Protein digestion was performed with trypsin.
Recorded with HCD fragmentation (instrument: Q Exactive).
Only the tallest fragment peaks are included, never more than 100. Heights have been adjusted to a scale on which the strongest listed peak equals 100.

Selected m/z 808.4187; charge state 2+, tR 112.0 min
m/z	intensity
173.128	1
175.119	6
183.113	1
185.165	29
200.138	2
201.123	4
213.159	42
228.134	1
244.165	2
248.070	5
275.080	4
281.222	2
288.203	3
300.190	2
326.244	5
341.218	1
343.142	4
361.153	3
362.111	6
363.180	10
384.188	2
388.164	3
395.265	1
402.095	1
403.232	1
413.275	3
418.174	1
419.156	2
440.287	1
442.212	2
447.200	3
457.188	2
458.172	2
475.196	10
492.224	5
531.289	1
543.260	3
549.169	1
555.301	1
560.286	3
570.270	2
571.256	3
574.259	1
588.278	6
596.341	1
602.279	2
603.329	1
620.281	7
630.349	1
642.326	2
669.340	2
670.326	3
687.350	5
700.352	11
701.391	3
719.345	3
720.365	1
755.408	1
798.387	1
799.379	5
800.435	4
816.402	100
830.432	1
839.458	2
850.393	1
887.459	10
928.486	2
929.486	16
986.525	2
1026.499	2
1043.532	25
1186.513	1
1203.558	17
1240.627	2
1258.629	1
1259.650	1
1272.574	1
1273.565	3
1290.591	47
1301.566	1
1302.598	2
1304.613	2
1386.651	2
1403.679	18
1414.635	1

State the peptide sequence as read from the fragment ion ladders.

A neutral mass of 1614.823 Da follows from the precursor at m/z 808.4187 with charge 2+.

The y ions, taken from the C-terminus, build up from water plus a proton (19.018):
y1 175.119: +156.101 = R
y3 363.180: +188.061 = a gap (could be G + M, or S + T, in either order)
y4 492.224: +129.044 = E
y5 620.281: +128.057 = Q
y6 719.345: +99.064 = V
y7 816.402: +97.057 = P
y8 929.486: +113.084 = L/I
y9 1043.532: +114.046 = N
y10 1203.558: +160.026 = C(+57.02)
y11 1290.591: +87.033 = S
y12 1403.679: +113.088 = L/I
MH+ exceeds the last y ion by 212.15, corresponding to a gap (could be L/I + V, in either order)

The b ions, taken from the N-terminus, build up from a proton (1.007):
b2 213.159: +212.152 = a gap (could be L/I + V, in either order)
b3 326.244: +113.085 = L/I
b4 413.275: +87.031 = S
b6 687.350: +274.075 = a gap (could be C(+57.02) + N, in either order)
b7 800.435: +113.085 = L/I

Result: [212.152 Da]LSC(cam)NLPVQE[188.061 Da]R, incomplete where a mass is shown. Leu and Ile weigh the same, so both are written L.

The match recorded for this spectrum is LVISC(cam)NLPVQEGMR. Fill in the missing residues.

Gap 212.152 -> LV (212.152)
Gap 188.061 -> GM (188.062)
Peptide mass: 1614.822 Da (calculated).

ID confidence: 0.99
Explained peaks: 816.402 (y7) | 1290.591 (y11) | 213.159 (b2) | 185.165 (a2) | 1043.532 (y9) | 1403.679 (y12) | 1203.558 (y10) | 929.486 (y8) | 475.196 (y4-NH3) | 363.180 (y3) | 620.281 (y5) | 175.119 (y1) | 362.111 (SC(cam)N internal) | 492.224 (y4) | 248.070 (SC(cam) internal) | 326.244 (b3) | 687.350 (b6) | 799.379 (y7-NH3) | 275.080 (C(cam)N internal) | 800.435 (b7) | 201.123 (IS internal) | 343.142 (ISC(cam)-H2O internal) | 670.326 (b6-NH3) | 719.345 (y6) | 388.164 (C(cam)NL internal) | 361.153 (ISC(cam) internal) | 413.275 (b4) | 1273.565 (y11-NH3) | 1386.651 (y12-NH3) | 300.190 (VIS internal) | 602.279 (y10++) | 1026.499 (y9-NH3) | 669.340 (b6-H2O) | 200.138 (NL-CO internal) | 173.128 (IS-CO internal) | 1272.574 (y11-H2O) | 228.134 (NL internal) | 798.387 (y7-H2O) | 395.265 (b4-H2O) | 555.301 (b5-H2O) | 183.113 (IS-H2O internal)